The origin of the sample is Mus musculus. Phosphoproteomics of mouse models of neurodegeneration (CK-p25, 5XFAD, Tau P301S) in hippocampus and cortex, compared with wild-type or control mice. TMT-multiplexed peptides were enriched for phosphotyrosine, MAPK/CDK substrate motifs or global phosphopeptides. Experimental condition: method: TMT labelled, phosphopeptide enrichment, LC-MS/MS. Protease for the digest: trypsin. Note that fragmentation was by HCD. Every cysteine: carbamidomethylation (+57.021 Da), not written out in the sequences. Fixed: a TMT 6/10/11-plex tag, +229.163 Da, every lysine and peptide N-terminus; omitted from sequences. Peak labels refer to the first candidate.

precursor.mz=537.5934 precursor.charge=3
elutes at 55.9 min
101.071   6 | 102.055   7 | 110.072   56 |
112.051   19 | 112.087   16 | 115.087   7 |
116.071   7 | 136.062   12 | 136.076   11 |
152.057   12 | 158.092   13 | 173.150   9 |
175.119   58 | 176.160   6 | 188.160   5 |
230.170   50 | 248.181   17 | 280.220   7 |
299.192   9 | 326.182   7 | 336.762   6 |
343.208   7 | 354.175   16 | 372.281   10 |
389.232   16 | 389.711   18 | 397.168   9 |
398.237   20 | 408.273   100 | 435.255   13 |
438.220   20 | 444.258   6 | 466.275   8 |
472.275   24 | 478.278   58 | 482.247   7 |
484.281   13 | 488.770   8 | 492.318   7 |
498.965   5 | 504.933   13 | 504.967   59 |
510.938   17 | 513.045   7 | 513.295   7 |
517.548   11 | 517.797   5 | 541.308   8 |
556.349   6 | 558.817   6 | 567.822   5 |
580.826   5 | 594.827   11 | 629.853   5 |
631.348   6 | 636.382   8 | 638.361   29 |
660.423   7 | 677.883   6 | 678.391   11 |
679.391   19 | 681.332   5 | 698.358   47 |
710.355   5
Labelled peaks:
* 175.119 = y(1)
* 230.170 = cleaved tag
* 638.361 = y(6)
* 438.220 = b(6)-H3PO4^2
* 112.087 = imm. R-NH3
* 354.175 = b(4)^2
* 158.092 = y(1)-NH3
* 504.933 = precursor-H3PO4^3
* 397.168 = b(1)
* 541.308 = y(5)
* 326.182 = y(3)-NH3
* 343.208 = y(3)
* 444.258 = y(4)
* 558.817 = y(11)-H3PO4^2
Rank 1: S[Phospho]PGRVS[Phospho]PPTPAR
ID confidence: 99%
Calculated mass: 1609.7582 Da | Explained intensity: 25% | Bonds covered: 7 of 11 | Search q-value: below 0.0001 | Stretches of unproven order: P2-R4, V5-S6, P10-A11